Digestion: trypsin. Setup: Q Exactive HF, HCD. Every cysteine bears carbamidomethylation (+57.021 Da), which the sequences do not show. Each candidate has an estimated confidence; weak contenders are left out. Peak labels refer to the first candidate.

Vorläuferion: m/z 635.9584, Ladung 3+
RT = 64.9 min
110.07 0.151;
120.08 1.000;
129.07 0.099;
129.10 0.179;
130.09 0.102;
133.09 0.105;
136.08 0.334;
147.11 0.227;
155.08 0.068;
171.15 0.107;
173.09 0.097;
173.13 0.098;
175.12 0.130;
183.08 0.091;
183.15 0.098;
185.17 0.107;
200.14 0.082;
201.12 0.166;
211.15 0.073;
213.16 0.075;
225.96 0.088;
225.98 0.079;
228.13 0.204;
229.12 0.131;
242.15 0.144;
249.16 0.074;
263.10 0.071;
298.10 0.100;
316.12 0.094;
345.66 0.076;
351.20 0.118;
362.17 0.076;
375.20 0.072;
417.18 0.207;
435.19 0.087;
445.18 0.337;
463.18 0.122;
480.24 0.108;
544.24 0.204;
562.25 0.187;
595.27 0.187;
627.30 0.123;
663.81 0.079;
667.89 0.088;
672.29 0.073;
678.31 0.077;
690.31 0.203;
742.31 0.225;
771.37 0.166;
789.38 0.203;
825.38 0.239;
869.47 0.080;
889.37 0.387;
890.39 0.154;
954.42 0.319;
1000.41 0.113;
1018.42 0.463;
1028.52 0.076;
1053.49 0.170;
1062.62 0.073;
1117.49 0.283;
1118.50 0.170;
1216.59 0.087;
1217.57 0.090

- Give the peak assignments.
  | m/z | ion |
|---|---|
| 120.08 | immonium F |
| 129.10 | y1-18 |
| 130.09 | y1-17 |
| 147.11 | y1 |
| 173.09 | a2 |
| 183.08 | b2-18 |
| 200.14 | int VQ-28 |
| 201.12 | int VE-28 |
| 228.13 | int VQ |
| 229.12 | int VE |
| 263.10 | int DF |
| 298.10 | b3-18 |
| 316.12 | b3 |
| 351.20 | y3 |
| 362.17 | int DFV |
| 375.20 | int FVQ |
| 435.19 | a4 |
| 445.18 | b4-18 |
| 463.18 | b4 |
| 480.24 | y4 |
| 544.24 | b5-18 |
| 562.25 | b5 |
| 595.27 | y5 |
| 663.81 | y11-18(2+) |
| 672.29 | b6-18 |
| 690.31 | b6 |
| 742.31 | y6 |
| 771.37 | b7-18 |
| 789.38 | b7 |
| 825.38 | y7-64 |
| 889.37 | y7 |
| 954.42 | y8-64 |
| 1000.41 | y8-18 |
| 1018.42 | y8 |
| 1053.49 | y9-64 |
| 1117.49 | y9 |

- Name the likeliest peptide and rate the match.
  EADFVQVVEFM(ox)DEGFK - 99%